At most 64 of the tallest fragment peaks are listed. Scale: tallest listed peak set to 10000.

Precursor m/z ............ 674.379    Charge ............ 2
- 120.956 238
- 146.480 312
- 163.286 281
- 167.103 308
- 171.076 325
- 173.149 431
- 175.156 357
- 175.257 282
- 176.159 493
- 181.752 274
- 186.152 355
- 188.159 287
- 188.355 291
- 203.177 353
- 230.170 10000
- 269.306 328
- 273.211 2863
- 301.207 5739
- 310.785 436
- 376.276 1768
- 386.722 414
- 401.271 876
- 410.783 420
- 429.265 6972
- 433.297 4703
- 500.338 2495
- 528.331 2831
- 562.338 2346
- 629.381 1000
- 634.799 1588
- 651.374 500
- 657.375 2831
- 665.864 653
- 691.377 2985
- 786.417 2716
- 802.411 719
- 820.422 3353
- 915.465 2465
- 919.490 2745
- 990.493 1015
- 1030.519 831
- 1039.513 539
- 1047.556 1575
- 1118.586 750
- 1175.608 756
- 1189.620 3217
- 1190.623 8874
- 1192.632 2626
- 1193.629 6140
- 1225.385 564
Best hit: (+229.16)-AQVEEEGK(+229.16)
How sure: 99%
Molecular formula: C52[13C]8H100N12[15N]2O20 | Backbone bonds with an ion: 7 of 7 | Organism: Homo sapiens
Fragment assignments:
y1	376.276
y2	433.297
y3	562.338
y4	691.377
y5	820.422
y6	919.490
y7	1047.556
b1	301.207
b2	429.265
b3	528.331
b4	657.375
b5	786.417
b6	915.465
y5-H2O	802.411
y7-NH3	1030.519
a1	273.211
a2	401.271
a3	500.338
a4	629.381
p-NH3²⁺	665.864
whole tag	230.170

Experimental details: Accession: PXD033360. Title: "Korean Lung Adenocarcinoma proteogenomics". Organism: Homo sapiens. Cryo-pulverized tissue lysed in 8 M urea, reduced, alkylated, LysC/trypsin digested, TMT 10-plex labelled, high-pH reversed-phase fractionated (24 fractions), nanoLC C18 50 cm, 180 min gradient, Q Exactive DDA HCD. Sample details: material: lung tissue; clinical group: never-smoker lung adenocarcinoma without EGFR or ALK alteration; extract: tryptic peptides, high-pH reversed-phase fraction, global proteome; fraction: 13. enzyme=trypsin. Measured on Q Exactive (HCD).